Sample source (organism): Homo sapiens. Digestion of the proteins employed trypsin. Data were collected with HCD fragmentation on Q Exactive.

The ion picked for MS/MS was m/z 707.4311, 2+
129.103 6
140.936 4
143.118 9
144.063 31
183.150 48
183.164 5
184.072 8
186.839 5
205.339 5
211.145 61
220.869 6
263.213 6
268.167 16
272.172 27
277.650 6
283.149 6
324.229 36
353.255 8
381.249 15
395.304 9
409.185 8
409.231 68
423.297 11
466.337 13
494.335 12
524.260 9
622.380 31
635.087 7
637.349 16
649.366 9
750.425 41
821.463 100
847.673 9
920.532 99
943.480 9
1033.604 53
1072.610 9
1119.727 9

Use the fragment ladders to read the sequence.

Given a precursor m/z of 707.4311 and a charge of 2+, the neutral mass equals 1412.848 Da.

In the y series, reading runs from the C-terminus and begins at water plus a proton (19.018):
y2 272.172: +253.154 = perhaps P + R (order unknown)
y3 409.231: +137.059 = H
y4 524.260: +115.029 = D
y5 637.349: +113.089 = L/I
y6 750.425: +113.076 = L/I
y7 821.463: +71.038 = A
y8 920.532: +99.069 = V
Interval from the last y ion to the full peptide (MH+): 493.32 = residues not identified by this step

From a start of one proton (1.007), the b ions read from the N-terminal end:
b? 268.167: +267.160 = residues not identified by this step
b? 381.249: +113.082 = L/I
b? 494.335: +113.086 = L/I

These steps get as far as <gap 267.160>LLVALLDH<gap 253.154>, leaving the gaps open. L is written for L/I.

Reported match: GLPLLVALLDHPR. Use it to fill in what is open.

GLP accounts for the 267.160 gap (calc. 267.158).
PR accounts for the 253.154 gap (calc. 253.154).
The peptide's calculated mass is 1412.850 Da.

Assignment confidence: high
Peak identities: a2 at 143.118, int. LP-28 at 183.150, int. LP at 211.145, b3 at 268.167, y2 at 272.172, int. LPL at 324.229, a4 at 353.255, b4 at 381.249, y3 at 409.231, int. PLLV at 423.297, a5 at 466.337, b5 at 494.335, y4 at 524.260, y11(2+) at 622.380, y5 at 637.349, y6 at 750.425, y7 at 821.463, y8 at 920.532